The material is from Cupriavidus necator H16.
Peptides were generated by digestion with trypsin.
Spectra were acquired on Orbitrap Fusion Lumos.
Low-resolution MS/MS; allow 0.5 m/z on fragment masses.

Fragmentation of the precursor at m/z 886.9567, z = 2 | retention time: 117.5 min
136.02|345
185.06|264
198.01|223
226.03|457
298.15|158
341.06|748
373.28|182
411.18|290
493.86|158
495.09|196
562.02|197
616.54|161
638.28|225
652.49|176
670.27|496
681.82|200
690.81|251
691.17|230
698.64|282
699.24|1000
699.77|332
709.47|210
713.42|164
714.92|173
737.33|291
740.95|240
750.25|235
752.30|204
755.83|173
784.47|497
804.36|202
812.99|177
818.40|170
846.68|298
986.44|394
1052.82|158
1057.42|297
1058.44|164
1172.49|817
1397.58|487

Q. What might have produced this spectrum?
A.
* [-17.0265]-QYTPQDATTNPSLILK | 0.99

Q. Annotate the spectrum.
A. 136.02 -> immonium Y, 373.28 -> y(3), 493.86 -> y(9)++, 670.27 -> y(6), 699.24 -> y(13)++, 740.95 -> y(14)-H2O++, 750.25 -> y(14)++, 784.47 -> y(7), 986.44 -> y(9), 1057.42 -> y(10), 1058.44 -> y(10) iso1, 1172.49 -> y(11), 1397.58 -> y(13)

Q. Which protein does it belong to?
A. Transaldolase (tal, Q0K979), residues 25 to 40.